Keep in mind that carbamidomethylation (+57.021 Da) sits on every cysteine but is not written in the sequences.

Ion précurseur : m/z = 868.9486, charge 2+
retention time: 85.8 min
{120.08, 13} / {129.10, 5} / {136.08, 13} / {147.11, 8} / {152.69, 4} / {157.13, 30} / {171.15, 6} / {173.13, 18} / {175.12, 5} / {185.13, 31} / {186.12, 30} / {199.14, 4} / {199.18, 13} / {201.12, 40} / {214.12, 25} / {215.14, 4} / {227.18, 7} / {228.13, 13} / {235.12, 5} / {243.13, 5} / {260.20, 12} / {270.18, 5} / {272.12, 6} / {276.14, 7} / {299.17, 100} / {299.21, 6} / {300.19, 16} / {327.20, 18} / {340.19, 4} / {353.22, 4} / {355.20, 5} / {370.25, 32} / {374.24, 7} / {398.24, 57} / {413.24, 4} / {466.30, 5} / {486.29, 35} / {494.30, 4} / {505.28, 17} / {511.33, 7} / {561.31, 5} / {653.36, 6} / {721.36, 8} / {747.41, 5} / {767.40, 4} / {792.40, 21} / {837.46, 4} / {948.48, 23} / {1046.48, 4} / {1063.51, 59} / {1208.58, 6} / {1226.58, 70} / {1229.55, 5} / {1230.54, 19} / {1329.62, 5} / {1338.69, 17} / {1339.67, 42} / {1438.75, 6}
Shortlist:
1. AINVLYDGVASEMNLK	very high
Mods: none
Mass error: +0.7 ppm
Bond coverage: 12 of 15
Source protein: D-3-phosphoglycerate dehydrogenase (Pden_0814, A1B082)
Protein positions: 350-365
Precursor neutral mass: 1735.883 Da
Residues the ladder does not order: A1-I2, G8-V9, S11-E12
Peak assignments: 299.17 b_3 | 1226.58 y_11 | 1063.51 y_10 | 398.24 b_4 | 1339.67 y_12 | 370.25 a_4 | 185.13 b_2 | 186.12 int NV-CO | 157.13 a_2 | 214.12 int NV | 948.48 y_9 | 792.40 y_7 | 327.20 int INV | 505.28 y_4 | 228.13 int IN | 136.08 immonium Y | 260.20 y_2 | 147.11 y_1 | 721.36 y_6 | 374.24 y_3 | 511.33 b_5 | 272.12 int DGV | 129.10 y_1-H2O | 1046.48 y_10-NH3 | 494.30 b_5-NH3

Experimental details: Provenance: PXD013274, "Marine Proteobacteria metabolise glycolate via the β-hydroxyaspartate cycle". Sample species: Paracoccus denitrificans PD1222. Sample details: strain: PD1222; material: cells; time: mid-exponential phase; extract: SDS lysate, tryptic peptides (SP3). The protease here was trypsin. Source instrument: Q Exactive.